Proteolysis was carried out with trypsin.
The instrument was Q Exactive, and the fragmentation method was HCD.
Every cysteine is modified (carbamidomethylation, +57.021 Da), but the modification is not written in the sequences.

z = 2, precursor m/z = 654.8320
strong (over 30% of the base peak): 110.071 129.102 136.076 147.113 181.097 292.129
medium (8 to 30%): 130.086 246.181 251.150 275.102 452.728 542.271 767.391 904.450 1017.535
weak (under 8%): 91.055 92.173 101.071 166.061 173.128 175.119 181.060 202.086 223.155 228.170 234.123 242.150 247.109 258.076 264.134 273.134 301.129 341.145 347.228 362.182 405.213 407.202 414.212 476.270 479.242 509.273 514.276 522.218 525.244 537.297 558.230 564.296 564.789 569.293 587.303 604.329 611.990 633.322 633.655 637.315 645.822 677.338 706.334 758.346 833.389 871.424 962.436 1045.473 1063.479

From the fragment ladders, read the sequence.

The 2+ precursor at m/z 654.8320 corresponds to a neutral mass of 1307.649 Da.

With water plus a proton (19.018) as the starting point, the y ladder from the C-terminus reads:
y1 147.113: +128.095 = K
y2 246.181: +99.068 = V
y3 347.228: +101.047 = T
y4 476.270: +129.042 = E
y5 604.329: +128.059 = Q
y6 767.391: +163.062 = Y
y7 904.450: +137.059 = H
y8 1017.535: +113.085 = L/I
Mass difference, last y ion to MH+: 291.12 = possibly Q + Y (order not shown)

For the b series, read from the N-terminus and start from a proton (1.007):
b2 292.129: +291.122 = possibly Q + Y (order not shown)
b3 405.213: +113.084 = L/I
b4 542.271: +137.058 = H
b6 833.389: +291.118 = possibly Q + Y (order not shown)
b7 962.436: +129.047 = E
b8 1063.479: +101.043 = T
Interval from the last b ion to the full peptide (MH+ less H2O): 227.17 = possibly K + V (order not shown)

Result: [gap 291.122]LHYQETVK, incomplete where a mass is shown. L = Leu or Ile.

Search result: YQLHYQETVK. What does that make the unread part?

291.122: YQ, 291.122 by calculation
Its calculated mass is 1307.651 Da, and the precursor gives 1307.649.

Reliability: very strong, 99%
Peak assignments: 101.071 = immonium Q; 110.071 = immonium H; 129.102 = y1-H2O+; 130.086 = y1-NH3+; 136.076 = immonium Y; 147.113 = y1+; 223.155 = int(LH-CO); 228.170 = y2-H2O+; 242.150 = int(QL); 246.181 = y2+; 251.150 = int(LH); 264.134 = a2+; 273.134 = int(HY-CO); 275.102 = b2-NH3+; 292.129 = b2+; 301.129 = int(HY); 347.228 = y3+; 405.213 = b3+; 414.212 = int(LHY); 452.728 = y7++; 476.270 = y4+; 509.273 = y8++; 514.276 = a4+; 522.218 = int(YQET); 525.244 = b4-NH3+; 542.271 = b4+; 558.230 = int(HYQE); 564.296 = y9-H2O++; 564.789 = y9-NH3++; 587.303 = y5-NH3+; 604.329 = y5+; 645.822 = p-H2O++; 767.391 = y6+; 833.389 = b6+; 904.450 = y7+; 962.436 = b7+; 1017.535 = y8+; 1045.473 = b8-H2O+; 1063.479 = b8+